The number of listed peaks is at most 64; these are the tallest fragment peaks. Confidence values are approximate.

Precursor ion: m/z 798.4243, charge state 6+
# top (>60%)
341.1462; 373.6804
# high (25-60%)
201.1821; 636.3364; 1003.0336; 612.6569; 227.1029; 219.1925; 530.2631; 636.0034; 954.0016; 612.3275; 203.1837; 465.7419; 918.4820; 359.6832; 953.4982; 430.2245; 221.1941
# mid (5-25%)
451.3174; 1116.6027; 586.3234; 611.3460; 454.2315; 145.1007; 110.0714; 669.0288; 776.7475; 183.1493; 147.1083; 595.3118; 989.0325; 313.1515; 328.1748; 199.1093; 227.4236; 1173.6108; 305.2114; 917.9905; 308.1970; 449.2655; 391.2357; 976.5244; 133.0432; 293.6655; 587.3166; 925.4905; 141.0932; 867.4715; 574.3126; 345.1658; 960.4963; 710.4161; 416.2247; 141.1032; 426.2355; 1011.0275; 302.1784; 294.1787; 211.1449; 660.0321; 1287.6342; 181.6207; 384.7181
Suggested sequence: (+304.21)-SH(+57.02)C(+57.02)IAEIDK(+304.21)DAVPENLPPLTADFAEDK(+304.21)EVC(+57.02)K(+304.21) [possible]
Measured neutral mass: 4784.502 Da
Fragment matches:
H immonium	110.0714
C(cam) immonium	133.0432
b2++	293.6655
intact tag	305.2114
internal-LPP	308.1970
internal-PEN	341.1462
b3++	373.6804
b4++	430.2245
y1+	451.3174
internal-PENL	454.2315
b5++	465.7419
b6++	530.2631
b2+	586.3234
internal-PPLTAD	595.3118
y2+	611.3460
b10+++	612.3275
b10+++ M+1	612.6569
b11+++	636.0034
b11+++ M+1	636.3364
b12+++	669.0288
y3+	710.4161
y15+++	776.7475
y9++	867.4715
b10++	917.9905
b11++	953.4982
b11++ M+1	954.0016
y11++	960.4963
b12++	1003.0336
y12++	1011.0275
b8+	1287.6342

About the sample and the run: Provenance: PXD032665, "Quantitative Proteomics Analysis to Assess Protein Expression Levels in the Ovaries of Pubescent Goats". The sample was sourced from Capra hircus. Conditions of this sample: strain: Anhui white goat; material: ovary; itraq mix: prepubertal and pubertal ovaries. For digestion, trypsin was used. The experiment used Q Exactive HF as its mass spectrometer.